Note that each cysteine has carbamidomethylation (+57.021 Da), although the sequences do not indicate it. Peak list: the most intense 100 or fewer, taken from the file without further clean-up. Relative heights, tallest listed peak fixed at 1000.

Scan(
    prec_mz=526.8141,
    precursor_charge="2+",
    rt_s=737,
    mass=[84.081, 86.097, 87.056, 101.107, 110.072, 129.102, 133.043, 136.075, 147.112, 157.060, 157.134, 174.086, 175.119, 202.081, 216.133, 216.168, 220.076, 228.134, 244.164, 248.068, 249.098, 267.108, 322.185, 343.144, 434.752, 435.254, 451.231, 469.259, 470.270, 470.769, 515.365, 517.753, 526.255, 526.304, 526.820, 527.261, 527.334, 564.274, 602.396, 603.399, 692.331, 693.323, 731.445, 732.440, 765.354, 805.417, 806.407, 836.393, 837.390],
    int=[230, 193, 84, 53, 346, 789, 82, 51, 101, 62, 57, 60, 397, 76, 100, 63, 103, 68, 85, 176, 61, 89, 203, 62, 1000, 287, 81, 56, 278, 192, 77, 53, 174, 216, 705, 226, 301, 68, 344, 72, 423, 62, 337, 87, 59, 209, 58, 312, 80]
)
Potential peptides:
* LAHESVIKR | 99%
PTMs: none; Mass error: -0.2 ppm; Share of listed intensity explained: 46%; Bonds covered: 6 of 8; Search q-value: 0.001
Annotated peaks:
84.08,immonium K-17
86.10,immonium L/I
101.11,immonium K
110.07,immonium H
157.13,a2
175.12,y1
249.10,internal HE-18
267.11,internal HE
322.19,b3
434.75,y7(2+)
435.25,y7(2+) iso1
451.23,b4
470.27,y8(2+)
470.77,y8(2+) iso1
515.37,y4
602.40,y5
603.40,y5 iso1
731.45,y6

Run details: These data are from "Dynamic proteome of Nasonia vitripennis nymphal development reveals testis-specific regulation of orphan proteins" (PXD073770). The analysed material came from Nasonia vitripennis. Digestion of the proteins employed trypsin. Measured on Q Exactive HF.